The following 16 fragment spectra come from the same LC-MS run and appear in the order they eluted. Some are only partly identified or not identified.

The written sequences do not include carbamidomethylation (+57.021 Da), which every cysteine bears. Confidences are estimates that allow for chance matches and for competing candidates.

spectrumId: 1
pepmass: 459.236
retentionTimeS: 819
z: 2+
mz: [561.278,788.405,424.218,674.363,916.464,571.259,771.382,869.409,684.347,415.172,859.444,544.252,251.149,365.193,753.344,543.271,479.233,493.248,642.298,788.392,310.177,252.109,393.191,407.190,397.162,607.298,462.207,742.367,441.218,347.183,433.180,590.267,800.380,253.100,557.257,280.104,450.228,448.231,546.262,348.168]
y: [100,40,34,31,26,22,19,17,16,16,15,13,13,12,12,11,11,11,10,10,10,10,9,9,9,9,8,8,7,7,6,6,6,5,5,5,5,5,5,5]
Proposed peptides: no confident match

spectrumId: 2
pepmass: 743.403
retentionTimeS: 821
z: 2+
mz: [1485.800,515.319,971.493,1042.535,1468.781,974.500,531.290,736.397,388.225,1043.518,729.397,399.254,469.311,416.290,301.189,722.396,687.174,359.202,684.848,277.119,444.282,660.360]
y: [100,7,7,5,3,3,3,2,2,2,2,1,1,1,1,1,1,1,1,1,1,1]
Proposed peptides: unidentified

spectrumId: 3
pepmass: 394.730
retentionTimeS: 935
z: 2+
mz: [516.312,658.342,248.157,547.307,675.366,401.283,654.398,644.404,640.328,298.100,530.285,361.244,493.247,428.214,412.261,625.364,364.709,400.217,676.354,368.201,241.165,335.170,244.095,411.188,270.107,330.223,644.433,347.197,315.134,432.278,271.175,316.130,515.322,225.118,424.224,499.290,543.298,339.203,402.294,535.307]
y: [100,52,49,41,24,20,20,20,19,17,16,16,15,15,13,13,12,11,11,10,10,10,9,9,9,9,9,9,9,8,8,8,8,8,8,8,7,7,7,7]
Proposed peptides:
1. LQDALTK, 90%
Backbone bonds with an ion: 5 of 6
Peaks accounted for: 248.16 y2+, 361.24 y3+, 400.22 a4+, 411.19 b4-NH3+, 428.21 b4+, 432.28 y4+, 530.29 y5-NH3+, 547.31 y5+, 658.34 y6-NH3+, 675.37 y6+

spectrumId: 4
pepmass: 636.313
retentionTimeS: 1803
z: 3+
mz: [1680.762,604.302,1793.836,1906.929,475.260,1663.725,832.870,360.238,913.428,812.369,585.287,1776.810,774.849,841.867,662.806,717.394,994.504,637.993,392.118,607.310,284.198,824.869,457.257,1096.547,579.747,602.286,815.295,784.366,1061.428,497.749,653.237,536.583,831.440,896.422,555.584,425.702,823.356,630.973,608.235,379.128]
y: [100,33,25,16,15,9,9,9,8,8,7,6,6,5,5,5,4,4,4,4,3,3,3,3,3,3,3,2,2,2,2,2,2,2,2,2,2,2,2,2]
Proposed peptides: unidentified

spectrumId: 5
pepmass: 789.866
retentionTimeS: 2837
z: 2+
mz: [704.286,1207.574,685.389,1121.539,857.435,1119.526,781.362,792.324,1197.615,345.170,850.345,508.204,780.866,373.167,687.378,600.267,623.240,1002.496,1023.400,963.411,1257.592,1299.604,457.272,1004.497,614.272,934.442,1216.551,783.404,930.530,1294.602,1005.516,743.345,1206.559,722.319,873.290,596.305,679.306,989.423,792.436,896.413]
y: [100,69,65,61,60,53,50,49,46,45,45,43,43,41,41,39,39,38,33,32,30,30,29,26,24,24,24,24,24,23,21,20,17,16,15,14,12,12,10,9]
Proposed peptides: no confident match

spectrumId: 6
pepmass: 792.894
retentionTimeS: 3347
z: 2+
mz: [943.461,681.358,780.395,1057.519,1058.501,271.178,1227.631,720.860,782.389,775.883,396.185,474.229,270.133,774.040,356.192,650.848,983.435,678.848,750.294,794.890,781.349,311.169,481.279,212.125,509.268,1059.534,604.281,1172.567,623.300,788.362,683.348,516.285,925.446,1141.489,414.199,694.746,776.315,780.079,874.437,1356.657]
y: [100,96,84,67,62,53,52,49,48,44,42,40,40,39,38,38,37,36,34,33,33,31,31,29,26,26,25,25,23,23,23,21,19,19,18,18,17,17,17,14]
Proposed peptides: unassigned

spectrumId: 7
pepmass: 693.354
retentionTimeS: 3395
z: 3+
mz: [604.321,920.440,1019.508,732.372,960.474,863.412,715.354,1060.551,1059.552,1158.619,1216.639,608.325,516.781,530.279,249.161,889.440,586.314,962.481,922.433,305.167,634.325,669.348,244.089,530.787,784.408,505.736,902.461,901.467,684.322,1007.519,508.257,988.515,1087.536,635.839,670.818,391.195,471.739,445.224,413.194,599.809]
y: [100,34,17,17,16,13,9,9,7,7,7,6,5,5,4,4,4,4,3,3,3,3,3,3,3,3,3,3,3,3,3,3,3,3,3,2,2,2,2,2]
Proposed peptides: no reliable match

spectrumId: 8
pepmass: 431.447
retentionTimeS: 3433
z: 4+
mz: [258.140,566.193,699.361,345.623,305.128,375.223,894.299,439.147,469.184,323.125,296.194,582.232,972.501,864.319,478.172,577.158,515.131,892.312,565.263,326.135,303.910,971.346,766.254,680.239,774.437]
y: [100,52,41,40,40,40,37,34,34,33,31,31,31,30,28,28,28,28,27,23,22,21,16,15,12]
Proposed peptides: no confident match

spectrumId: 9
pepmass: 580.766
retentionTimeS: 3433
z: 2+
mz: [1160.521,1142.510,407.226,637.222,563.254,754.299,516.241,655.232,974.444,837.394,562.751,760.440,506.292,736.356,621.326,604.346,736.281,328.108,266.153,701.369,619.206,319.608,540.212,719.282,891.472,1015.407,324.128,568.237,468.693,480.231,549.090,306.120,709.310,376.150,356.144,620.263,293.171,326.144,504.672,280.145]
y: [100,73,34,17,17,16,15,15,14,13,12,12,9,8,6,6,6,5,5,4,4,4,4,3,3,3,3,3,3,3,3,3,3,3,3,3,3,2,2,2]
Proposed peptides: not identified

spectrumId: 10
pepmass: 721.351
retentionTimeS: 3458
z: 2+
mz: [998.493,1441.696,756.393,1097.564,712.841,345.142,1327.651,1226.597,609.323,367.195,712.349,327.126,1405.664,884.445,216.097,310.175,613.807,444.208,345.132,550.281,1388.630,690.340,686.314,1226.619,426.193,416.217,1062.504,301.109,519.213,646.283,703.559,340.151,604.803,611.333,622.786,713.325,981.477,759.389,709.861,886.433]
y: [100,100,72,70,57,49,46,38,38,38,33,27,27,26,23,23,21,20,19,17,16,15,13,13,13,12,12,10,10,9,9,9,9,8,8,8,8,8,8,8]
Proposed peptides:
1. DGVATLQGDFAGYK, 55%
Peaks accounted for: 310.18 y2+, 367.20 y3+, 426.19 b5-H2O+, 444.21 b5+, 712.35 precursor-H2O++, 712.84 precursor-NH3++, 998.49 y9+, 1441.70 precursor+

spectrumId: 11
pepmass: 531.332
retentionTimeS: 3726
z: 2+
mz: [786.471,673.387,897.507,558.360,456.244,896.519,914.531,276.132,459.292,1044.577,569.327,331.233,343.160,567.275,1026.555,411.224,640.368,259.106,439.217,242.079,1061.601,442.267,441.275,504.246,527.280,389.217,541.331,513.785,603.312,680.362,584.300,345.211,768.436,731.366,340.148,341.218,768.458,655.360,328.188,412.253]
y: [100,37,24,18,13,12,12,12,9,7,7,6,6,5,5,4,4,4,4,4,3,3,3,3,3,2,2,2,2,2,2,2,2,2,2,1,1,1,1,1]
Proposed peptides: no confident match
A peptide near this m/z would explain some peaks: FQLDVQIAK/2 at m/z 531.30, with 276.13 b2+, 331.23 y3+, 389.22 b3+, 459.29 y4+, 504.25 b4+, 558.36 y5+, 603.31 b5+, 673.39 y6+, 786.47 y7+, 914.53 y8+

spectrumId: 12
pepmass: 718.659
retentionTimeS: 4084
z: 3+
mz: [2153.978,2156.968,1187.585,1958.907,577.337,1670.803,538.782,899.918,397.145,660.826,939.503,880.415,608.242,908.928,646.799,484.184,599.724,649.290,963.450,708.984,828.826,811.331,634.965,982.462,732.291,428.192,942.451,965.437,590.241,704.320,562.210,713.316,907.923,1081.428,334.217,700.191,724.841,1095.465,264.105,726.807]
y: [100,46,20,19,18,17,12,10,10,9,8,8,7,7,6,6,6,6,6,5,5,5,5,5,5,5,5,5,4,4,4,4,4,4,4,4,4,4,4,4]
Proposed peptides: no peptide assigned

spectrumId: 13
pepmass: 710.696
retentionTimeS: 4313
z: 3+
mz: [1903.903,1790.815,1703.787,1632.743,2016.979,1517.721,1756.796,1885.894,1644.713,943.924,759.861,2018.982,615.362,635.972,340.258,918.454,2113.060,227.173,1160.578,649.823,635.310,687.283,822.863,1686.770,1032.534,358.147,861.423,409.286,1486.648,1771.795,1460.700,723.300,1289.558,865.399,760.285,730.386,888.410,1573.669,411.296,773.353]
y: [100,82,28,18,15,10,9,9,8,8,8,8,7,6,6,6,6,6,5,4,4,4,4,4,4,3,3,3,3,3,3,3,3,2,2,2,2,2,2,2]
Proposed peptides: no peptide assigned

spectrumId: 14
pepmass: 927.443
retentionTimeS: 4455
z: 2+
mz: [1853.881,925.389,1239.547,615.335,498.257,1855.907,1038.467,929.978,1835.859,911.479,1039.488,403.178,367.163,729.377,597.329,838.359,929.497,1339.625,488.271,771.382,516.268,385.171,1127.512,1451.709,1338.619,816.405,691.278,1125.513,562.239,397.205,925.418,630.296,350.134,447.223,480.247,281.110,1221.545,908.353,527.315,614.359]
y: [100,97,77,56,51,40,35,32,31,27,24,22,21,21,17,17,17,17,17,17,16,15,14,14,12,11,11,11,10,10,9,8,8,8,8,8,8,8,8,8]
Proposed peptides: not identified

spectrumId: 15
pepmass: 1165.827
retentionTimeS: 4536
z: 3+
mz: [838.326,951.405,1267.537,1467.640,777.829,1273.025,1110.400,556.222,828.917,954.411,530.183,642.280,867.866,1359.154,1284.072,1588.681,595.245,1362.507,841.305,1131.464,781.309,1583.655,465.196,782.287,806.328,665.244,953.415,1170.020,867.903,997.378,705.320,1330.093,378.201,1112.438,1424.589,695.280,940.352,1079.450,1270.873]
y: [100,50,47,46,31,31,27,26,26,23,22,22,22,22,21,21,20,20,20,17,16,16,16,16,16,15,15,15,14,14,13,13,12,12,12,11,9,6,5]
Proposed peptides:
1. GDIGNFTADANGNGSITFTTDEWCIGCEDETK, 60%
Peaks accounted for: 465.20 internal-FTTD, 556.22 y9++, 705.32 b7+, 781.31 y6+, 838.33 y7+, 951.41 y8+, 1267.54 y22++, 1588.68 b17-NH3+

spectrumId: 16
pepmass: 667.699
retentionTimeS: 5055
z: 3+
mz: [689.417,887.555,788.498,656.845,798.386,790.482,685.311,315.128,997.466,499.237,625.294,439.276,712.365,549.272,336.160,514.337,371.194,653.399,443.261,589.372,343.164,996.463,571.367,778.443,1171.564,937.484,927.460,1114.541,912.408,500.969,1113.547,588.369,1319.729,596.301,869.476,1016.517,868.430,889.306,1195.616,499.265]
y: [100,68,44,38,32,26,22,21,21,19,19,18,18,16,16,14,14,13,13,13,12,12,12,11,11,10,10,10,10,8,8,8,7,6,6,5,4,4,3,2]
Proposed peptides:
1. LAGDAQELESVVVTTALGVK with an M+1 precursor, 90%
Backbone bonds with an ion: 6 of 19
Peaks accounted for: 315.13 internal-DAQ, 371.19 internal-QEL, 588.37 y6+, 589.37 y6+ M+1, 685.31 b7+, 689.42 y7+, 788.50 y8+, 798.39 b8+, 887.56 y9+, 996.46 b10-H2O+, 997.47 b10-H2O+ M+1, 1113.55 b11+, 1114.54 b11+ M+1

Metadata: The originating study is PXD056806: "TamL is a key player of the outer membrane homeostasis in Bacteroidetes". Sample species: Flavobacterium johnsoniae. The sample: medium: CYE medium. Protease: trypsin. Measurements were performed with timsTOF Pro as the instrument.